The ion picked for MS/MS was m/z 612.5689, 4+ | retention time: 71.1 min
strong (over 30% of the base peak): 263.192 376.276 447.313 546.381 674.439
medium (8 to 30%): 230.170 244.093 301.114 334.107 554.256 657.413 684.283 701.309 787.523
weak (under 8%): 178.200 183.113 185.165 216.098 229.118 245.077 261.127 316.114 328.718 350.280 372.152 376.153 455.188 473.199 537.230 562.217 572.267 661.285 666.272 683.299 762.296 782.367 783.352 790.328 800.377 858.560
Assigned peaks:
376.28  y1
447.31  y2
546.38  y3
674.44  y4
787.52  y5
858.56  y6
244.09  b2
301.11  b3
372.15  b4
473.20  b5
572.27  b6
701.31  b7
800.38  b8
657.41  y4-NH3
455.19  b5-H2O
554.26  b6-H2O
683.30  b7-H2O
684.28  b7-NH3
782.37  b8-H2O
783.35  b8-NH3
216.10  a2
229.12  internal VE
245.08  internal DE
261.13  internal M(+15.99)L
316.11  internal DEA
334.11  internal GEM(+15.99)
376.15  internal M(+15.99)LD
230.17  tag ion
Call: NEGATVEVVGEM(+15.99)LDEAIQVAK(+229.16)
Conf.: 99%
PTMs: oxidation on M12 and a TMT 6/10/11-plex tag on K21; Formula: C101[13C]4H176N25[15N]O38S; Monoisotopic mass: 2446.2464 Da; Precursor mass error: +0.0 ppm; Explained intensity: 80%; Backbone bonds with an ion: 13 of 20; Stretches of unproven order: N1-E2, V9-E15

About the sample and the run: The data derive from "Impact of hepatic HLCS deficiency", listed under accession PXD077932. Sample: Mus musculus. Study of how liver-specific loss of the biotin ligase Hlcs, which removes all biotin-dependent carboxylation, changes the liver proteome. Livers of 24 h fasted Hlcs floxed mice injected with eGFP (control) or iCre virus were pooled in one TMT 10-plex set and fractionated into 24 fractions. Sample conditions: run type: fraction series; material: liver; genotype: Hlcs floxed; time: 24 h fasted; tmt mix: eGFP-injected control and iCre-injected Hlcs liver knockout; fraction: 24. enzyme=trypsin. Note that the data were acquired on Orbitrap Fusion Lumos with HCD fragmentation.